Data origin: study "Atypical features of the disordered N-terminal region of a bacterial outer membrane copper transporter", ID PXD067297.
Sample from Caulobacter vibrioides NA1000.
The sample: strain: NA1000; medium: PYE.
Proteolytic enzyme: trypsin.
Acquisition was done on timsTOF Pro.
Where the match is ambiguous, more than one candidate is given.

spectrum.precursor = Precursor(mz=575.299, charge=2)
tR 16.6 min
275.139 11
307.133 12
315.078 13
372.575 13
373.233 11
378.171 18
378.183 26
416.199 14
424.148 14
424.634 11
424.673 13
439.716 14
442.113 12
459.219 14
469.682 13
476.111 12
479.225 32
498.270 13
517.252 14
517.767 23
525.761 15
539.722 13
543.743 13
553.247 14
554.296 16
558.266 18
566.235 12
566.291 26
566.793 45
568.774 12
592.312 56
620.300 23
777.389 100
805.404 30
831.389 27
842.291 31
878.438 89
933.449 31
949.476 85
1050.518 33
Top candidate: VTATGQLTAC[Carbamidomethyl]K (0.99)
Mods: carbamidomethylation on C10; Backbone bonds with an ion: 7 of 10; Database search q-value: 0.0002; Taxon: Caulobacter vibrioides; Measured neutral mass: 1148.583 Da
Fragment assignments: 378.183 y3, 479.225 y4, 592.312 y5, 777.389 y7, 878.438 y8, 439.716 y8^2, 949.476 y9, 1050.518 y10, 525.761 y10^2, 517.252 y10-17^2, 566.291 prec-18^2, 566.793 prec-17^2